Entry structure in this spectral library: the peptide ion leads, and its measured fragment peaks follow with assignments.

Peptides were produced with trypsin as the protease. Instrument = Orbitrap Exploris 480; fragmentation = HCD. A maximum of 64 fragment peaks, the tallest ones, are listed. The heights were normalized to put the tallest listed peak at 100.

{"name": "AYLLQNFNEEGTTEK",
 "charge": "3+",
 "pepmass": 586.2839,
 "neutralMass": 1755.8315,
 "peak_list": [[1279.559,4,"y11-NH3+"],[1168.517,10,"y10+"],[1151.494,5,"y10-NH3+"],[1054.475,7,"y9+"],[1037.456,4,"y9-NH3+"],[918.377,3],[907.406,31,"y8+"],[890.380,13,"y8-NH3+"],[889.400,4,"y8-H2O+"],[872.373,5],[793.363,25,"y7+"],[775.353,11,"y7-H2O+"],[757.343,7],[703.384,5,"b6+"],[686.359,3,"b6-NH3+"],[664.319,29,"y6+"],[658.361,3],[646.306,10,"y6-H2O+"],[639.785,7,"y11-H2O++"],[631.276,4],[616.246,3],[589.338,3,"b5+"],[582.276,3],[535.276,52,"y5+"],[517.263,8,"y5-H2O+"],[482.193,4],[478.253,9,"y4+"],[469.281,3,"internal-LLQN"],[461.278,8,"b4+"],[460.186,3],[425.150,3],[391.164,3,"internal-FNE"],[390.179,3,"internal-QNF"],[377.205,17,"y3+"],[371.159,4],[356.194,7,"internal-LQN"],[355.237,6,"internal-LLQ"],[353.149,4],[348.194,45,"b3+"],[339.169,4],[303.174,5],[276.157,10,"y2+"],[262.121,10,"internal-NF"],[258.146,12,"y2-H2O+"],[249.162,5],[244.095,6,"internal-NE"],[243.111,7,"internal-QN"],[242.151,12,"internal-LQ"],[242.116,3],[240.136,5],[235.109,67,"b2+"],[234.125,10,"internal-NF-CO"],[227.177,7,"internal-LL"],[226.084,8,"internal-NE-H2O"],[217.099,4,"b2-H2O+"],[207.114,90,"a2+"],[199.182,16,"internal-LL-CO"],[198.089,3],[147.114,16,"y1+"],[136.077,75,"Imm-Y"],[131.119,5],[130.087,7,"y1-NH3+"],[129.103,10,"y1-H2O+"],[120.082,100,"Imm-F"]]}
Probability correct: 99%